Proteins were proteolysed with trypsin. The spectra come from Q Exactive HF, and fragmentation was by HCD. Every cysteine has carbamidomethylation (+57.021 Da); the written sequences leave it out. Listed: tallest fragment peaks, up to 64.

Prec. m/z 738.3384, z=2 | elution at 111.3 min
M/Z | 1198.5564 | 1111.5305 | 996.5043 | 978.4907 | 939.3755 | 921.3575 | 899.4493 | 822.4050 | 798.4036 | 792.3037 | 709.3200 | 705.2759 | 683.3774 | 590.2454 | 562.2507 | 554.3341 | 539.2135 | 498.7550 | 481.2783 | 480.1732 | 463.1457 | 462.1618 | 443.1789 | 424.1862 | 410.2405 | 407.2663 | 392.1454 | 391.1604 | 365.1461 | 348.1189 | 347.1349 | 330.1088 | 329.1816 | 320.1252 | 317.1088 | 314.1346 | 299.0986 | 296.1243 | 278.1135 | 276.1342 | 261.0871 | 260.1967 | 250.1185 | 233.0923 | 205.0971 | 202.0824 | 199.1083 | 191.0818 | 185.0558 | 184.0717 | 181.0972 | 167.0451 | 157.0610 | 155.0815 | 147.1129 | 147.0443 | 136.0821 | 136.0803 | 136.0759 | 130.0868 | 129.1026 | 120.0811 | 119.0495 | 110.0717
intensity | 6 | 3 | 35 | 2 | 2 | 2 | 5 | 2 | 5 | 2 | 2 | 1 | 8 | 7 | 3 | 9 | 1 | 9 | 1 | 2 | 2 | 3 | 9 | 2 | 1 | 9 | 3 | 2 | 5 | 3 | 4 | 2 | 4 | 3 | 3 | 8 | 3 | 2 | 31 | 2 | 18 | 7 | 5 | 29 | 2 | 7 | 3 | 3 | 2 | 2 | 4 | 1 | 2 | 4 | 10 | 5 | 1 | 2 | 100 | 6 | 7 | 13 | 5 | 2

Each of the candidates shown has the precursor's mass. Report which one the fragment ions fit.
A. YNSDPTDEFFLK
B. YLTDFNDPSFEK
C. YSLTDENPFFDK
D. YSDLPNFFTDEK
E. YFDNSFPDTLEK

A

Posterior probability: 0.99
Ion assignments: {"imm F": 120.0811, "y1-H2O+": 129.1026, "y1-NH3+": 130.0868, "imm Y": 136.0759, "y1+": 147.1129, "int PT-H2O": 181.0972, "int NS-H2O": 184.0717, "int PT": 199.1083, "int NS": 202.0824, "a2+": 250.1185, "y2+": 260.1967, "b2-NH3+": 261.0871, "b2+": 278.1135, "int DPT-H2O": 296.1243, "int NSD-H2O": 299.0986, "int DPT": 314.1346, "int NSD": 317.1088, "b3-H2O+": 347.1349, "b3-NH3+": 348.1189, "b3+": 365.1461, "int DEF": 392.1454, "y3+": 407.2663, "int EFF": 424.1862, "int PTDE": 443.1789, "b4-H2O+": 462.1618, "b4-NH3+": 463.1457, "b4+": 480.1732, "y8++": 498.7550, "int DEFF": 539.2135, "y4+": 554.3341, "int PTDEF": 590.2454, "y5+": 683.3774, "y6+": 798.4036, "y7+": 899.4493, "y8-H2O+": 978.4907, "y8+": 996.5043, "y9+": 1111.5305, "y10+": 1198.5564}